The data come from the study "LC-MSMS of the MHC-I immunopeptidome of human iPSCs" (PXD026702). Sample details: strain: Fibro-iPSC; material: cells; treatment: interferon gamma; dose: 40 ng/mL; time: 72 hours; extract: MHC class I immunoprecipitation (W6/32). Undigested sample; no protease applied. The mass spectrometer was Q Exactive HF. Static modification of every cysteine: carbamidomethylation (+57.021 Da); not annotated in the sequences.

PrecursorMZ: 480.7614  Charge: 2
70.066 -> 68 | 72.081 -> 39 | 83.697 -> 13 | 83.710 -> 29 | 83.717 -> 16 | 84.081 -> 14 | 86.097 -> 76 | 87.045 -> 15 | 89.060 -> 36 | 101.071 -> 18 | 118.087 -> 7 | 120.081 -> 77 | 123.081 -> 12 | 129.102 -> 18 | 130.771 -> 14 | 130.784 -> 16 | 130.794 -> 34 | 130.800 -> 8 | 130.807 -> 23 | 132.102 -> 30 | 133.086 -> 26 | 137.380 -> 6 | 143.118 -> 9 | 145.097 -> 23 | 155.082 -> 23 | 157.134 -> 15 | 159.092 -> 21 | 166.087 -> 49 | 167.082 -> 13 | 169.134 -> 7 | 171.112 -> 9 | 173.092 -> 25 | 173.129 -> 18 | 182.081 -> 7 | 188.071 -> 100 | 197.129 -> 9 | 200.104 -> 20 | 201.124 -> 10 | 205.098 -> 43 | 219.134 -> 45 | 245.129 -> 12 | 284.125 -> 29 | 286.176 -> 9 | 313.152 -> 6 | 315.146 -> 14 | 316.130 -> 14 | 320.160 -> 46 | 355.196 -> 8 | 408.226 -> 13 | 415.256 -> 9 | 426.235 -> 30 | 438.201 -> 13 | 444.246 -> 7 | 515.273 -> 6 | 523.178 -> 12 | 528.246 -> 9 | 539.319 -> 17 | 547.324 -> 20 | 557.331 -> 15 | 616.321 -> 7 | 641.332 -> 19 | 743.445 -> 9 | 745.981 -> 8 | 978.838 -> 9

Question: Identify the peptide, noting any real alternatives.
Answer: TALSAIAQW
Confidence: confident, 99%

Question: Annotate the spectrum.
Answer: 205.098 (y1); 173.092 (b2); 286.176 (b3); 444.246 (b5); 557.331 (b6); 315.146 (y2-H2O); 316.130 (y2-NH3); 155.082 (b2-H2O); 355.196 (b4-H2O); 426.235 (b5-H2O); 539.319 (b6-H2O); 145.097 (a2); 86.097 (imm(L/I)); 101.071 (imm(Q)); 159.092 (imm(W))

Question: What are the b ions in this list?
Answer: b2, b3, b5 and b6.

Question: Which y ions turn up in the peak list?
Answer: y1.

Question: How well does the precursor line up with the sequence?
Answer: With a calculated m/z of 480.7611, the error comes to +0.6 ppm.

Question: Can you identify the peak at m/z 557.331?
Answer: m/z 557.331 is identified as b6, representing the first 6 residues (TALSAI), charge 1+.